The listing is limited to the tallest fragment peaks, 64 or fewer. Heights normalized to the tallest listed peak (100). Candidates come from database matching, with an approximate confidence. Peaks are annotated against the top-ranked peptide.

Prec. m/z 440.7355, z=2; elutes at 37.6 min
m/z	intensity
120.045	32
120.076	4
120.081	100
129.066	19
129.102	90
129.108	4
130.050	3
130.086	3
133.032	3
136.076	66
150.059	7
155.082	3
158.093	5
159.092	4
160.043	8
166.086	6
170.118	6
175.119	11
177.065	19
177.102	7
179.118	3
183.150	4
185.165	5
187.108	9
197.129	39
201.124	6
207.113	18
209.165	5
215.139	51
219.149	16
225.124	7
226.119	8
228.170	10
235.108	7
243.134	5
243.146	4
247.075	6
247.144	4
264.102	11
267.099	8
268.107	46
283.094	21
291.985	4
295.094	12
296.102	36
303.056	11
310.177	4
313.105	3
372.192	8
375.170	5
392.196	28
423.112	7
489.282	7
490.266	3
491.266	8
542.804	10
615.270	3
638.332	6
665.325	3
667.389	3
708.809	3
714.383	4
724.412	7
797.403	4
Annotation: 120.081 -> immonium F, 215.139 -> a2, 392.196 -> y3, 264.102 -> y2, 491.266 -> y4, 372.192 -> b3-H2O, 489.282 -> internal FVKN, 150.059 -> y1, 225.124 -> b2-H2O, 638.332 -> y5, 247.075 -> y2-NH3, 375.170 -> y3-NH3, 243.134 -> b2, 714.383 -> b6-NH3
Rank 1: EIFVKNM
Estimated confidence: 0.85
Modifications: none | Monoisotopic mass: 879.4524 Da | Mass error: +4.6 ppm | Backbone bonds with an ion: 5 of 6 | Protein's organism: Homo sapiens | Termini: one end was not made by the enzyme | Order taken from the database: E1-I2

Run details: organism=Homo sapiens. Experimental condition: material: organoid conditioned medium; treatment: forskolin; dose: 10 µM; time: 24 h secretion after 5 days differentiation; extract: 10 kDa filtrate, endogenous peptides. The enzyme used for digestion was trypsin. Instrument = Q Exactive HF; fragmentation = HCD.